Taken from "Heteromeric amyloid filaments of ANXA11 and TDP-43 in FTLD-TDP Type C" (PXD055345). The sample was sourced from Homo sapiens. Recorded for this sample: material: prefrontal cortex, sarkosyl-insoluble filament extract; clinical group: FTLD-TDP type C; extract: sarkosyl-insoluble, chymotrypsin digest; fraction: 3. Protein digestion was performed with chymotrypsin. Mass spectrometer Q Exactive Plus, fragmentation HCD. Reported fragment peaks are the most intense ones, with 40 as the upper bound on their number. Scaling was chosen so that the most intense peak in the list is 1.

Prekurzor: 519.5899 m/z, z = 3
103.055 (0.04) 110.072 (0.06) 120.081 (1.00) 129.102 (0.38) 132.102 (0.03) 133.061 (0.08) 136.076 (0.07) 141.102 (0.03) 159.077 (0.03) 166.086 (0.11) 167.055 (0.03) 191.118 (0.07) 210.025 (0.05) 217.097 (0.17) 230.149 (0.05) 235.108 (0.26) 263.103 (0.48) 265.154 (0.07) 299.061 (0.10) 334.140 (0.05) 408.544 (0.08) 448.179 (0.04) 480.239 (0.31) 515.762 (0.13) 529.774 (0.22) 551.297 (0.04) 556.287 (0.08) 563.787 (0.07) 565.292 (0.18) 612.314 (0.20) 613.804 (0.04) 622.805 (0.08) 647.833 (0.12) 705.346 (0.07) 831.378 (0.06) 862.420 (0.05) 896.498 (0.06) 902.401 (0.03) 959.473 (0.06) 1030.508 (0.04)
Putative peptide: FDAPTC(cam)RGGTTKVF, high
PTMs: carbamidomethylation on C6
Precursor mass error: +1.6 ppm
Intensity explained: 51%
Cleavages seen: 6 of 13
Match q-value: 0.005
Organism: Homo sapiens
Order not fixed by the main ion series: T5-K12
Labelled peaks:
166.09: y1
265.15: y2
563.79: y10²⁺
612.31: y11²⁺
408.54: y11³⁺
647.83: y12²⁺
705.35: y13²⁺
263.10: b2
334.14: b3
235.11: a2
159.08: GT internal
230.15: TK internal
120.08: imm(F)